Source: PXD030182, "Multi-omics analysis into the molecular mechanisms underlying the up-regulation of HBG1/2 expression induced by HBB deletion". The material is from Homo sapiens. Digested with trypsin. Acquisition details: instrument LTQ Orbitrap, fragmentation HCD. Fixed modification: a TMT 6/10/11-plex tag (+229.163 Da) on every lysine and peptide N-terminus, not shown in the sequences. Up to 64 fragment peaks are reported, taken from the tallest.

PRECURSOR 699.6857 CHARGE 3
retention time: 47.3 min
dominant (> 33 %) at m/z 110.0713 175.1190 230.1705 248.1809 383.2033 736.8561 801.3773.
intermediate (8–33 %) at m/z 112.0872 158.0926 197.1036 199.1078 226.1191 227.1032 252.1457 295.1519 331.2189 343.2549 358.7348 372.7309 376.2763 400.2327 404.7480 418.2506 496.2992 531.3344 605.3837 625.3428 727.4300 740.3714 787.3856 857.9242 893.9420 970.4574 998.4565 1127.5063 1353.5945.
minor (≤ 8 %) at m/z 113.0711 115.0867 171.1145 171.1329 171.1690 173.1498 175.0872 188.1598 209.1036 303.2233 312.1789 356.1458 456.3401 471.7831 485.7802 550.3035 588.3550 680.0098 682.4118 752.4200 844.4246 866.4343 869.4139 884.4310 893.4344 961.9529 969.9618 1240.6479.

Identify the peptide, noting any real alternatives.
TSLGRPEEEEDELAHR, secure

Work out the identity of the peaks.
175.1190 y1 | 312.1789 y2 | 496.2992 y4 | 625.3428 y5 | 740.3714 y6 | 869.4139 y7 | 998.4565 y8 | 1127.5063 y9 | 1353.5945 y11 | 331.2189 b1 | 418.2506 b2 | 531.3344 b3 | 588.3550 b4 | 372.7309 b5^2 | 485.7802 b7^2 | 550.3035 b8^2 | 736.8561 b11^2 | 801.3773 b12^2 | 857.9242 b13^2 | 893.4344 b14^2 | 158.0926 y1-17 | 295.1519 y2-17 | 727.4300 b5-17 | 884.4310 b14-18^2 | 303.2233 a1 | 171.1145 int. LG | 199.1078 int. PE-28 | 209.1036 int. AH | 227.1032 int. PE | 356.1458 int. PEE | 383.2033 int. RPE | 110.0713 Imm-H | 112.0872 Imm-R-17 | 230.1705 intact tag | 893.9420 b14^2 isotope

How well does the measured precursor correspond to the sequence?
Calculated m/z: 699.6852; error: +0.7 ppm.

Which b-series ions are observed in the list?
b1, b2, b3, b4, b5, b7, b8, b11, b12, b13 and b14.